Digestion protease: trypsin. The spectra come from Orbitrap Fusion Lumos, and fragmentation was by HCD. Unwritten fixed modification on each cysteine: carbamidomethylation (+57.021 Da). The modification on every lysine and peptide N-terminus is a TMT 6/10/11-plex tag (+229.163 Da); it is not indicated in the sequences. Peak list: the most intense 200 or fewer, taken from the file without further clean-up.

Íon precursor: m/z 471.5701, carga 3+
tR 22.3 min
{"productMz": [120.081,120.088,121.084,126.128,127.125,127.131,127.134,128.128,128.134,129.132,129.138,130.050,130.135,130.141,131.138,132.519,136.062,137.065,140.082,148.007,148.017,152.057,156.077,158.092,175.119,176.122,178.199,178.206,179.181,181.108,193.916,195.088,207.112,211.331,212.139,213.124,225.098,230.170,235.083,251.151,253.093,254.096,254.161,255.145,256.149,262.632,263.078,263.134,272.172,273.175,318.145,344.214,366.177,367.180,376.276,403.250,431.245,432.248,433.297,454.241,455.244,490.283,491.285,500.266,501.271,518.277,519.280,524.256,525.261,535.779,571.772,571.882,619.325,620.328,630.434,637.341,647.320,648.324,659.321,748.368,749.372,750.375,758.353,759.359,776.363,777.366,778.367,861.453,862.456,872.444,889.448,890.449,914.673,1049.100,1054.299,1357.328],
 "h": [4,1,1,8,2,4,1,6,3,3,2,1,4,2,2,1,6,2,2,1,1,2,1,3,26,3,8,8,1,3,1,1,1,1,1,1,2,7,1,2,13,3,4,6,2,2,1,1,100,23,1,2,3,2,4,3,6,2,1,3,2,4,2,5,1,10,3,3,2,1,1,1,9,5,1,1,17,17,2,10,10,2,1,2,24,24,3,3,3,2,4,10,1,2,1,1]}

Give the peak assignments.
175.12 = y1; 272.17 = y2; 524.26 = y4; 262.63 = y4++; 637.34 = y5; 344.21 = b2; 431.25 = b3; 518.28 = b4; 647.32 = b5; 776.36 = b6; 889.45 = b7; 158.09 = y1-NH3; 254.16 = y2-H2O; 255.15 = y2-NH3; 619.33 = y5-H2O; 748.37 = y6-H2O; 500.27 = b4-H2O; 758.35 = b6-H2O; 403.25 = a3; 490.28 = a4; 861.45 = a7; 225.10 = internal HD-CO; 251.15 = internal LH; 253.09 = internal HD; 366.18 = internal LHD; 230.17 = whole tag; 126.13 = tag reporter; 127.13 = tag reporter; 127.13 = tag reporter; 127.13 = tag reporter; 128.13 = tag reporter; 128.13 = tag reporter; 129.13 = tag reporter; 129.14 = tag reporter; 130.14 = tag reporter; 130.14 = tag reporter; 131.14 = tag reporter; 176.12 = y1 isotope; 254.10 = internal HD isotope; 256.15 = y2-NH3 isotope; 273.18 = y2 isotope; 432.25 = b3 isotope; 491.29 = a4 isotope; 501.27 = b4-H2O isotope; 519.28 = b4 isotope; 525.26 = y4 isotope; 620.33 = y5-H2O isotope; 862.46 = a7 isotope

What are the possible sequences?
GGSSEELHDPR
ID confidence: very strong

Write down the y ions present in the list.
y1, y2, y4 and y5.

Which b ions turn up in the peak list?
b2, b3, b4, b5, b6 and b7.

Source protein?
Isoform 2 of Hepatoma-derived growth factor-related protein 2 (Hdgfl2, Q3UMU9-2), residues 625 to 635.